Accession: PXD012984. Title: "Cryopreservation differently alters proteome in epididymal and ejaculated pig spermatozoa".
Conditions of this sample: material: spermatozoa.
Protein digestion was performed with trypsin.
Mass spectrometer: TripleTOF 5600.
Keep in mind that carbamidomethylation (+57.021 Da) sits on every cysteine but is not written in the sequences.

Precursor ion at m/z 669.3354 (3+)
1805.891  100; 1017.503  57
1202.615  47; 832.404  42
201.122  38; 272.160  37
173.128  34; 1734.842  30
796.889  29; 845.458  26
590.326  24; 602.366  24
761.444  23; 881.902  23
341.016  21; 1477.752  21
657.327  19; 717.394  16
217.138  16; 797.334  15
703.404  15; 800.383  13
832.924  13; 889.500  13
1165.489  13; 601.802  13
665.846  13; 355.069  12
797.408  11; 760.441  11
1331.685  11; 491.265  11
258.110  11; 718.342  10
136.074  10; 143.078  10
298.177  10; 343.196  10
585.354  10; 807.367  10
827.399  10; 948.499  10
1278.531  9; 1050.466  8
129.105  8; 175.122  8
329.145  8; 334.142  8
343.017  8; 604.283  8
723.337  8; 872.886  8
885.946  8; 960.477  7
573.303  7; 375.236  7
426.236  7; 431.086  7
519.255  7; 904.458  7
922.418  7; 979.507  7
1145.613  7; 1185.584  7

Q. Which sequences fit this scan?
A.
1. SLAAADFQGKGDQDQVSIR [0.99]

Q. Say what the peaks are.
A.
173.128  a2
175.122  y1
201.122  b2
258.110  int AAD
272.160  b3
329.145  int AAAD
334.142  int ADF
343.196  b4
375.236  y3
573.303  y10 2+
601.802  y11 2+
602.366  y5
657.327  y12-NH3 2+
665.846  y12 2+
717.394  y6
796.889  y14 2+
807.367  b16-H2O 2+
832.404  y15 2+
845.458  y7
960.477  y8
1017.503  y9
1145.613  y10
1185.584  y11-NH3
1202.615  y11
1477.752  y13
1734.842  y16
1805.891  y17

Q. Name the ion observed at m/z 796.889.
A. The peak at m/z 796.889 is y14 2+: the last 14 residues (DFQGKGDQDQVSIR), charge 2+.

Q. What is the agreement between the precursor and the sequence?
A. Theoretical m/z 669.3361; mass error -1.1 ppm.

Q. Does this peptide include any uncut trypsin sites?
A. The chain stayed uncut after K10, which makes 1.

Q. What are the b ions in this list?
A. b2, b3 and b4.